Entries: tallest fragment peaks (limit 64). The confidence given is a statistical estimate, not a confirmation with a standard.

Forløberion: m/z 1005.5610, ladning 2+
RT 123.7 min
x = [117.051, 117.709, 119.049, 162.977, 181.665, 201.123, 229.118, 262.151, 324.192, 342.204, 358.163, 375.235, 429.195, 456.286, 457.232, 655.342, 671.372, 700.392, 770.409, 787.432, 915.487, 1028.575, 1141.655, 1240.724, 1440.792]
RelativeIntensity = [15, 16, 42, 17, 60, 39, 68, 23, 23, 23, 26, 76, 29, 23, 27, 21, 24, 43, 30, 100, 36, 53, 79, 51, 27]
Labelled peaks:
201.123,a2
229.118,b2
262.151,y2
324.192,b3-18
342.204,b3
375.235,y3
429.195,internal DLAE
457.232,b4
700.392,y6
770.409,y7-17
787.432,y7
915.487,y8
1028.575,y9
1141.655,y10
1240.724,y11
1440.792,y13
Proposed sequence: EVLDLAEVILQSPLDISR, probability 99%
Modified residues: none
Formula: C89H152N22O30
Calculated mass: 2009.1045 Da
Intensity explained: 75%
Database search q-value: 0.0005
Protein's organism: Mycobacterium tuberculosis
Precursor neutral mass: 2009.107 Da

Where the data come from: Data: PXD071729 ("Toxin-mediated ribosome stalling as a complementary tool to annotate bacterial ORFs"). The sample is from Mycobacterium tuberculosis H37Rv. The study uses induction of the ribosome-stalling toxin VapC4 in Mycobacterium tuberculosis to find newly synthesized proteins and help annotate open reading frames. A vapC4 expression plasmid was induced (or not) with anhydrotetracycline in a parental strain and a vapBC4 deletion strain, and nascent proteins were labelled and enriched. The protein sample was treated with trypsin for digestion. MS instrument: Orbitrap Eclipse.